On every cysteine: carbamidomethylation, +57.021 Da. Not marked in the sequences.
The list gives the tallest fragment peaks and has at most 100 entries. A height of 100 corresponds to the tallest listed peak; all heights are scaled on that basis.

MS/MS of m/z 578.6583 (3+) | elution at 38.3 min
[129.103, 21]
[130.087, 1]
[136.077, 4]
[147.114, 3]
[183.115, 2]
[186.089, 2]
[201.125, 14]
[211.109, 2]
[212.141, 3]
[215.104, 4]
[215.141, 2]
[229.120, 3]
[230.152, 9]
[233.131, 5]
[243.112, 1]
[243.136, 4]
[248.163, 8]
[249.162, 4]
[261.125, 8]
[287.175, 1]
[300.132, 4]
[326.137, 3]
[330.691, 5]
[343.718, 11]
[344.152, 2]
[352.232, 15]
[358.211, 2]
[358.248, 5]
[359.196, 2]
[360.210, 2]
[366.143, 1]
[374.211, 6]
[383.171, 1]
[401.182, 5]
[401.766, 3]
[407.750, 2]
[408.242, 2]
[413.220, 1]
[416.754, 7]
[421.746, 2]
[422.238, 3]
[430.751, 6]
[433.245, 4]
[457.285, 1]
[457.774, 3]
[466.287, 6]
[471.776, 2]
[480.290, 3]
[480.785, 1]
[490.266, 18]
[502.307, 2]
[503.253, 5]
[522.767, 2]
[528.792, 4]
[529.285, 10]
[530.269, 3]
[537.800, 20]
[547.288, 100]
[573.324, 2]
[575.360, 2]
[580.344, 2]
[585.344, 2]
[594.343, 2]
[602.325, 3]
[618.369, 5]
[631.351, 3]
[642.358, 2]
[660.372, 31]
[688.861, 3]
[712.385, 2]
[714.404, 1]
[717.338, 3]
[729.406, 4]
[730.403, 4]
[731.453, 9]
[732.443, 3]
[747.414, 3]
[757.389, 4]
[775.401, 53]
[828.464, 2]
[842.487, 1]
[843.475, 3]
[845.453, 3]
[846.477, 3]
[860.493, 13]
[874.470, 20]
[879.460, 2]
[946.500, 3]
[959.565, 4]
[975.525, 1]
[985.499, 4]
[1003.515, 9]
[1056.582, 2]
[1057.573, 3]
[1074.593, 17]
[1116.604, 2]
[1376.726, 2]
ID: KTKPYIQ(+0.98)VDIGGGQTK (99%)
Precursor error: +9.9 ppm; Protein: Endoplasmic reticulum chaperone BiP (HSPA5, P11021); Location: 123-138; Protein's organism: Homo sapiens; Order not fixed by the main ion series: K1-T2, P4-Y5, G13-Q14
Labelled peaks:
129.103 → y1-H2O
130.087 → y1-NH3
136.077 → Y immonium
147.114 → y1
186.089 → int. GQ
201.125 → int. Q(+0.98)V-CO
212.141 → b2-H2O
215.104 → int. VD
215.141 → int. IQ(+0.98)-CO
229.120 → int. Q(+0.98)V
230.152 → b2
233.131 → int. PY-CO
243.112 → int. GGQ
243.136 → int. IQ(+0.98)
248.163 → y2
261.125 → int. PY
300.132 → int. GGGQ
330.691 → y7²⁺
358.211 → y3-H2O
358.248 → b3
359.196 → y3-NH3
374.211 → int. PYI
421.746 → b7-H2O²⁺
422.238 → b7-NH3²⁺
430.751 → b7²⁺
433.245 → y4
471.776 → b8-NH3²⁺
480.290 → b8²⁺
490.266 → y5
502.307 → int. KPYI
503.253 → int. PYIQ(+0.98)
528.792 → b9-H2O²⁺
529.285 → b9-NH3²⁺
537.800 → b9²⁺
547.288 → y6
594.343 → b10²⁺
602.325 → int. PYIQ(+0.98)V
618.369 → b5
642.358 → y7-H2O
660.372 → y7
688.861 → y13²⁺
731.453 → b6
757.389 → y8-H2O
775.401 → y8
842.487 → b7-H2O
843.475 → b7-NH3
860.493 → b7
874.470 → y9
959.565 → b8
985.499 → y10-H2O
1003.515 → y10
1056.582 → b9-H2O
1057.573 → b9-NH3
1074.593 → b9
1116.604 → y11
1376.726 → y13

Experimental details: In terms of species, the sample is from Homo sapiens. The protein sample was treated with trypsin for digestion. Precursors were fragmented using HCD.